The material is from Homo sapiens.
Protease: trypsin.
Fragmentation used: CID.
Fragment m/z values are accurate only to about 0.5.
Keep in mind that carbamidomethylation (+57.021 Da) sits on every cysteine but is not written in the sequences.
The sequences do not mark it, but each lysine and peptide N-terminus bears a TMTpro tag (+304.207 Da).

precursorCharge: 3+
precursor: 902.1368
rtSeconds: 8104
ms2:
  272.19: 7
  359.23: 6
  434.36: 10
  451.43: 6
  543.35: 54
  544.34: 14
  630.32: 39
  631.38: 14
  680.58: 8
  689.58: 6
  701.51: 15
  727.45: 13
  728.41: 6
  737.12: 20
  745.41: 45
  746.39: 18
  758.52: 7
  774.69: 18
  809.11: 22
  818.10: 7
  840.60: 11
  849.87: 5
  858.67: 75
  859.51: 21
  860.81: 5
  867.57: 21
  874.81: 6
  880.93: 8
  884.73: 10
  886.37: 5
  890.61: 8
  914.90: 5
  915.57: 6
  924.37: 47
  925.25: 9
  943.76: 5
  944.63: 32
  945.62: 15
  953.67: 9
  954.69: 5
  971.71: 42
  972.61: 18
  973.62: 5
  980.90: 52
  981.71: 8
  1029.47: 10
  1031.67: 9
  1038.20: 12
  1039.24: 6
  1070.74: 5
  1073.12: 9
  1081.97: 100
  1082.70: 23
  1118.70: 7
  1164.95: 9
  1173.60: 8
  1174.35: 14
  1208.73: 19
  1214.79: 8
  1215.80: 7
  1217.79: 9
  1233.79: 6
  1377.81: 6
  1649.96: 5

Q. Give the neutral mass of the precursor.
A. The value is 2703.389 Da, the product of (m/z − 1.00728) and 3.

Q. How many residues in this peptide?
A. The peptide is 24 residues long.

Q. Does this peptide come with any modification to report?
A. Modifications to report: none.

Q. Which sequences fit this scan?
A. EGPLGWSSDGSLGSVLLDSPSSPR
Probability: 0.99

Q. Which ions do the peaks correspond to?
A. 359.23 is y3, 434.36 is b1, 543.35 is y5, 544.34 is y5 isotope, 630.32 is y6, 631.38 is y6 isotope, 701.51 is b4, 727.45 is y7-H2O or y15-H2O 2+, 745.41 is y7, 746.39 is y7 isotope, 758.52 is b5, 774.69 is b13 2+, 809.11 is b14-H2O 2+, 818.10 is b14 2+, 840.60 is y8-H2O, 858.67 is b15-H2O 2+ or y8, 867.57 is b15 2+, 880.93 is y18 2+, 924.37 is b16 2+, 944.63 is b6, 945.62 is b6 isotope, 953.67 is y9-H2O, 954.69 is y9-H2O isotope, 971.71 is y9 or b17-H2O 2+, 980.90 is b17 2+, 1031.67 is b7, 1038.20 is b18 2+, 1070.74 is y10, 1081.97 is b19 2+, 1118.70 is b8, 1164.95 is b21-H2O 2+, 1173.60 is b21 2+, 1214.79 is y12, 1215.80 is y12 isotope, 1233.79 is b9, 1377.81 is b11

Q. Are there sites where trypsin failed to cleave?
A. No, none.

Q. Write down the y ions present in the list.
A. y3, y5, y6, y7, y10, y12 and y18.

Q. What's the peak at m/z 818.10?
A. m/z 818.10 represents b14 2+, namely the first 14 residues (EGPLGWSSDGSLGS), charge 2+.